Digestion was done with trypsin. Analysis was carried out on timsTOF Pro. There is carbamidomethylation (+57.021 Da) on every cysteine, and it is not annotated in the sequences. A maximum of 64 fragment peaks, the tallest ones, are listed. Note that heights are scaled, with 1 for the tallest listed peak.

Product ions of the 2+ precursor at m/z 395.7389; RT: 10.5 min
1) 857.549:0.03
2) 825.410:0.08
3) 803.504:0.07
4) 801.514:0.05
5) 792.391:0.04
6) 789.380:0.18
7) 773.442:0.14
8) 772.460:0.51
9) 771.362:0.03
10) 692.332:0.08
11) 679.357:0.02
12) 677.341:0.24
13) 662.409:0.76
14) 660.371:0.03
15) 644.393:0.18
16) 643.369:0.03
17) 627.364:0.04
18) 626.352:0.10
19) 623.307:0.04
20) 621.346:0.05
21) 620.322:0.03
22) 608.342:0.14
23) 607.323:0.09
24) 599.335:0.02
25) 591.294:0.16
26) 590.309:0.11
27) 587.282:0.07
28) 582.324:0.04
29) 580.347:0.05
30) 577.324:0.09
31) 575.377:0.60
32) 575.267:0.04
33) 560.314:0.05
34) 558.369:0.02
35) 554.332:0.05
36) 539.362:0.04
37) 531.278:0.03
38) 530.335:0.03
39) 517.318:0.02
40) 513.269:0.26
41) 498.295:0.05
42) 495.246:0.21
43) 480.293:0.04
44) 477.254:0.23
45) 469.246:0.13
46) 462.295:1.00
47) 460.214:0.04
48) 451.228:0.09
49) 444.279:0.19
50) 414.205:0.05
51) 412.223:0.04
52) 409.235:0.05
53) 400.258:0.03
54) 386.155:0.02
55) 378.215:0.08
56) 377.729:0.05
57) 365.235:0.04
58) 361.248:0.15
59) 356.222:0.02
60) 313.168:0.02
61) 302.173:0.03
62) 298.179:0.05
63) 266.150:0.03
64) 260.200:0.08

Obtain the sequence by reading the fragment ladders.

With m/z 395.7389 and charge 2+, the precursor has a neutral mass of 789.463 Da.

y series, read from the C-terminus, beginning at water plus a proton (19.018):
y2 260.200: +241.182 = maybe K + L/I; order not shown
y3 361.248: +101.048 = T
y4 462.295: +101.047 = T
y5 575.377: +113.082 = L/I
y6 662.409: +87.032 = S
Last y -> MH+ (whole peptide): 128.06 = Q

Combined: QSLTT<241.182>. These steps give only the mass of each gap. Mass does not tell L from I, so L stands for either.

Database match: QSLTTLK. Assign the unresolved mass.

Gap 241.182 -> LK (241.179)
Peptide mass: 789.460 Da (calculated).

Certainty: 0.99
Ions assigned: y4 at 462.295, y6 at 662.409, y5 at 575.377, b5-18 at 513.269, y4-18 at 444.279, y6-18 at 644.393, y3 at 361.248, b6-18 at 626.352, y2 at 260.200, b4-18 at 412.223, int. SLT at 302.173, b5 at 531.278